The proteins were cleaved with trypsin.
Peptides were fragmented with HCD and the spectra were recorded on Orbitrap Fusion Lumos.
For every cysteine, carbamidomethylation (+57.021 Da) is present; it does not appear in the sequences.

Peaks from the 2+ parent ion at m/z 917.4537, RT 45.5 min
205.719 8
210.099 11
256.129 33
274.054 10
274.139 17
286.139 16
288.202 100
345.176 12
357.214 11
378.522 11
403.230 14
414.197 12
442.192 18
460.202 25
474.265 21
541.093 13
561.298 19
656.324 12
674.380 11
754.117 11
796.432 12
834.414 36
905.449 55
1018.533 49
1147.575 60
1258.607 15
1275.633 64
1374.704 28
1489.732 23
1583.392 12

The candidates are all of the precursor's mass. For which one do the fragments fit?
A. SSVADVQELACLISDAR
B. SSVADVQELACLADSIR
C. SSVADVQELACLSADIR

Candidate C, SSVADVQELACLSADIR.

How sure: confident
Peaks accounted for: y2 at 288.202, y3 at 403.230, y4 at 474.265, y5 at 561.298, y6 at 674.380, y7 at 834.414, y8 at 905.449, y9 at 1018.533, y10 at 1147.575, y11 at 1275.633, y12 at 1374.704, y13 at 1489.732, b3 at 274.139, b4 at 345.176, b5 at 460.202, y11-NH3 at 1258.607, b3-H2O at 256.129, b5-H2O at 442.192, VAD internal at 286.139, ADVQ internal at 414.197